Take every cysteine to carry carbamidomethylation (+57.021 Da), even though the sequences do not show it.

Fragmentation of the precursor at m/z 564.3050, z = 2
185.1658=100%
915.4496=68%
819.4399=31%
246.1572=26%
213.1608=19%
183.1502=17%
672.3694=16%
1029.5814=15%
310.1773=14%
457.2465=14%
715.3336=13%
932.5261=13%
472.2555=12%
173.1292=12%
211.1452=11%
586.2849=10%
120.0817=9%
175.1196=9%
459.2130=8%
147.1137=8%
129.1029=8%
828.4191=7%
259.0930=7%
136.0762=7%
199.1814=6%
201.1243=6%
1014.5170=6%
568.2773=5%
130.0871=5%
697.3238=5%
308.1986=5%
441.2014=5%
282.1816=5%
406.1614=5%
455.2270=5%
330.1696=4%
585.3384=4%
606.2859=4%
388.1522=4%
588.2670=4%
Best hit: LVSLEEFYK
Chance of being right: 0.99
Mods: none
Monoisotopic mass: 1126.5910 Da
Mass error: +3.9 ppm
Share of listed intensity explained: 66%
Bonds covered: 8 of 8
Measured neutral mass: 1126.595 Da
Annotated peaks:
185.1658=100% (a2)
915.4496=68% (y7)
819.4399=31% (?)
246.1572=26% (?)
213.1608=19% (b2)
183.1502=17% (?)
672.3694=16% (?)
1029.5814=15% (?)
310.1773=14% (y2)
457.2465=14% (y3)
715.3336=13% (y5)
932.5261=13% (?)
472.2555=12% (?)
173.1292=12% (int. SL-CO)
211.1452=11% (?)
586.2849=10% (y4)
120.0817=9% (F immonium)
175.1196=9% (?)
459.2130=8% (int. SLEE)
147.1137=8% (y1)
129.1029=8% (y1-H2O)
828.4191=7% (y6)
259.0930=7% (int. EE)
136.0762=7% (Y immonium)
199.1814=6% (?)
201.1243=6% (int. SL)
1014.5170=6% (y8)
568.2773=5% (y4-H2O)
130.0871=5% (y1-NH3)
697.3238=5% (y5-H2O)
308.1986=5% (?)
441.2014=5% (?)
282.1816=5% (b3-H2O)
406.1614=5% (int. EEF)
455.2270=5% (?)
330.1696=4% (int. SLE)
585.3384=4% (?)
606.2859=4% (?)
388.1522=4% (int. EEF-H2O)
588.2670=4% (?)
Likely also present: PPLFSLPEAR/2 at m/z 563.82, with y1 175.1196, y2 246.1572, b3 308.1986, y4 472.2555, y5 585.3384, y6 672.3694, y7 819.4399, y8 932.5261, y9 1029.5814

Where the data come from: The sample originates from Homo sapiens. Dissociation method: HCD.